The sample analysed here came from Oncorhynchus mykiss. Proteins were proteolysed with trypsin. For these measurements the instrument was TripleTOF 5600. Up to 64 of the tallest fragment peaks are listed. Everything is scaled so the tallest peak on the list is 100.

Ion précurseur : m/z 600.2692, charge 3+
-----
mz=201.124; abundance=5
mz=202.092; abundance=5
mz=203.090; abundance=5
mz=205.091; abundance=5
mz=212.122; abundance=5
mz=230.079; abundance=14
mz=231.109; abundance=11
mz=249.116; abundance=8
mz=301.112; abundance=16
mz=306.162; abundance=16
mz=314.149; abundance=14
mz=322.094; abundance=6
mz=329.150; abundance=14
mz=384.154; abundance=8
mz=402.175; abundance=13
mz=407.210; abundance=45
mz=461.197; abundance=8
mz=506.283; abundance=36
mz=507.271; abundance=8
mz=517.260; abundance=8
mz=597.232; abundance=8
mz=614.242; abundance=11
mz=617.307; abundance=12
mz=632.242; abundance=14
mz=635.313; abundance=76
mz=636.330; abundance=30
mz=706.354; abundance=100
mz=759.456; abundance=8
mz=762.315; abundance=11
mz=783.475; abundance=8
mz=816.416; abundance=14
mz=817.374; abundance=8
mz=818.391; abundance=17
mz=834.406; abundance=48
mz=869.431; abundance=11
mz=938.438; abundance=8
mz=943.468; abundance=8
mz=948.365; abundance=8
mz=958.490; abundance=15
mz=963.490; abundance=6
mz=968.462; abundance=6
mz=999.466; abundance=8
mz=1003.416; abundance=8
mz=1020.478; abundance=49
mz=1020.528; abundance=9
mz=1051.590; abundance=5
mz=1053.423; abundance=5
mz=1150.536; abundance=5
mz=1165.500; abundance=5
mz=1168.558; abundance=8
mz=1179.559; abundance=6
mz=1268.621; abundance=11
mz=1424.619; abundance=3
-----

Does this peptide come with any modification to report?
No reportable modification.

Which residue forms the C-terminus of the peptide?
It is arginine (R).

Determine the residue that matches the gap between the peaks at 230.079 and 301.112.
The separation is 71.033, consistent with alanine (A) at residue mass 71.037.

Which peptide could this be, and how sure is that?
NDATETFGEQAEVTMR
Est. probability: 0.99
Also possible: none

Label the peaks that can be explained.
y2 at 306.162, y3 at 407.210, y4 at 506.283, y5 at 635.313, y6 at 706.354, y7 at 834.406, y9 at 1020.478, b2 at 230.079, b3 at 301.112, b6 at 632.242, y5-18 at 617.307, y7-18 at 816.416, y7-17 at 817.374, y10-17 at 1150.536, b4-18 at 384.154, b6-18 at 614.242, b9-17 at 948.365, int. VT at 201.124